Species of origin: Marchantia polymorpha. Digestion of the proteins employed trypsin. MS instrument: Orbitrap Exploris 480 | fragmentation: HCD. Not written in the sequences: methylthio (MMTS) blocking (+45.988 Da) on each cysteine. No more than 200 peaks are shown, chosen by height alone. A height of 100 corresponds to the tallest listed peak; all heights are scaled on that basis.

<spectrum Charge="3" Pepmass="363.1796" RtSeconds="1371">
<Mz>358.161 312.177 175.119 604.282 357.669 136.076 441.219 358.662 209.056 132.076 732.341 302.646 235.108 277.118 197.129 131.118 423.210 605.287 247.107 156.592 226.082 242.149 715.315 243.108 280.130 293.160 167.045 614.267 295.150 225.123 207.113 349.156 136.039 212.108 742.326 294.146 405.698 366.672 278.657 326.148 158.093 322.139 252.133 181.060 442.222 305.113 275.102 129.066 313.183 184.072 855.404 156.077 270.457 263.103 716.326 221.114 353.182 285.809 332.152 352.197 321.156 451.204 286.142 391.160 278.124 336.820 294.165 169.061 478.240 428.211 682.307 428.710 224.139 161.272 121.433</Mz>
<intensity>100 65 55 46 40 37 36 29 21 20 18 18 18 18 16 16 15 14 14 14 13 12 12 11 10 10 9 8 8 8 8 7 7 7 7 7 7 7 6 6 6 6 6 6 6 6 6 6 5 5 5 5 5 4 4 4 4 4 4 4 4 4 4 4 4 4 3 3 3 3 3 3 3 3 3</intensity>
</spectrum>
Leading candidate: NQLQYEHR (0.99)
Modifications: none | Chemical formula: C46H70N16O15 | Theoretical neutral mass: 1086.5207 Da | Precursor error: -3.4 ppm | Explained intensity: 63% | Backbone bonds with an ion: 6 of 7 | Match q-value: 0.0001 | Protein: Structural maintenance of chromosomes protein (Mp_1g29090, A0AAF6AVF5) | Protein positions: 823-830 | Species: Marchantia polymorpha | Measured neutral mass: 1086.517 Da | Order not fixed by the main ion series: N1-Q2
Ions assigned:
m/z 175.119: y1
m/z 312.177: y2
m/z 156.592: y2++
m/z 441.219: y3
m/z 221.114: y3++
m/z 604.282: y4
m/z 302.646: y4++
m/z 732.341: y5
m/z 366.672: y5++
m/z 243.108: b2
m/z 158.093: y1-NH3
m/z 294.165: y2-H2O
m/z 295.150: y2-NH3
m/z 423.210: y3-H2O
m/z 212.108: y3-H2O++
m/z 715.315: y5-NH3
m/z 357.669: y5-H2O++
m/z 358.161: y5-NH3++
m/z 478.240: y7-H2O++
m/z 226.082: b2-NH3
m/z 242.149: int QL
m/z 136.076: Imm-Y
m/z 313.183: y2 isotope
m/z 358.662: y5-NH3++ isotope
m/z 442.222: y3 isotope
m/z 605.287: y4 isotope